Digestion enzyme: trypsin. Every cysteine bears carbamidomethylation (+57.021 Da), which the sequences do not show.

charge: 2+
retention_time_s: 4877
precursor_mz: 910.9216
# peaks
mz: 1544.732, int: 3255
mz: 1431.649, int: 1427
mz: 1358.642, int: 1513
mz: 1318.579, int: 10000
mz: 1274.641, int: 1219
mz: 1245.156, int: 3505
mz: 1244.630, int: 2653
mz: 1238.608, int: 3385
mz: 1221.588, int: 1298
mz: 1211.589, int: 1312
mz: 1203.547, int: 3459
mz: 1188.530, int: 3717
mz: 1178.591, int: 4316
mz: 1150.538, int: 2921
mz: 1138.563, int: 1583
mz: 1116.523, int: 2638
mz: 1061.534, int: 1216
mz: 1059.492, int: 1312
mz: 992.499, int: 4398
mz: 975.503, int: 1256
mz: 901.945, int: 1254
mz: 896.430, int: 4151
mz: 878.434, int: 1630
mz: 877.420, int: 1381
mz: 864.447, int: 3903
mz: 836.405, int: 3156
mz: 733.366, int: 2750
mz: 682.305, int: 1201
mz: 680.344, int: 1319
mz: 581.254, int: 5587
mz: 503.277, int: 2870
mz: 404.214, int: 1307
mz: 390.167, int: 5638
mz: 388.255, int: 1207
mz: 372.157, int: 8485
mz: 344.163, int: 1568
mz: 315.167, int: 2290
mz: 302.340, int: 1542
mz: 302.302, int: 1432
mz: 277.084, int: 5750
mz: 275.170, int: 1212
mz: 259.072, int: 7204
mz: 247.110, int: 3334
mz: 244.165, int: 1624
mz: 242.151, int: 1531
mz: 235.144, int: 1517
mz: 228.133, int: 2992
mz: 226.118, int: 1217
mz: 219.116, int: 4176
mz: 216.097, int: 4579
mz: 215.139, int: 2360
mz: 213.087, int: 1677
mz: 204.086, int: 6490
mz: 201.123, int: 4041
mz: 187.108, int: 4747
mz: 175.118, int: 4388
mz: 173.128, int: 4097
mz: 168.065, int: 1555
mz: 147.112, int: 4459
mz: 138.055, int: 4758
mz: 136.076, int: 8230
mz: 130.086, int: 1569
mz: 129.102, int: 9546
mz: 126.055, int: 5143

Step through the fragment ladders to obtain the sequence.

Given a precursor m/z of 910.9216 and a charge of 2+, the neutral mass equals 1819.829 Da.

y series, read from the C-terminus, starting from water plus a proton (19.018):
y1 147.112: +128.094 = K
y3 388.255: +241.143 = possibly L/I + Q (order not shown)
y4 503.277: +115.022 = D
y6 733.366: +230.089 = possibly E + T, or M + V (order not shown)
y7 896.430: +163.064 = Y
y8 1059.492: +163.062 = Y
y9 1116.523: +57.031 = G
y10 1203.547: +87.024 = S
y11 1318.579: +115.032 = D
y12 1431.649: +113.070 = L/I
y13 1544.732: +113.083 = L/I
Beyond the last y ion, up to the whole peptide (MH+): 276.10 = possibly E + F (order not shown)

For the b series, read from the N-terminus and start from a proton (1.007):
b2 277.084: +276.077 = possibly E + M(+15.99) (order not shown)
b3 390.167: +113.083 = L/I

So far the sequence reads <276.077>LLDSGYY<230.089>D<241.143>K, with masses in place of the unread parts. Mass does not tell L from I, so L stands for either.

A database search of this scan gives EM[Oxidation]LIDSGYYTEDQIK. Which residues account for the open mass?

EM[Oxidation] weighs 276.078, for the gap of 276.077.
TE weighs 230.090, for the gap of 230.089.
QI weighs 241.143, for the gap of 241.143.
Peptide mass: 1819.819 Da (calculated).

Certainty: high, 90%
Ions assigned: 147.112 -> y1 | 388.255 -> y3 | 503.277 -> y4 | 733.366 -> y6 | 896.430 -> y7 | 1059.492 -> y8 | 1116.523 -> y9 | 1203.547 -> y10 | 1318.579 -> y11 | 1431.649 -> y12 | 1544.732 -> y13 | 277.084 -> b2 | 390.167 -> b3 | 129.102 -> y1-H2O | 130.086 -> y1-NH3 | 878.434 -> y7-H2O | 213.087 -> b2-CH4SO | 259.072 -> b2-H2O | 372.157 -> b3-H2O | 136.076 -> Imm-Y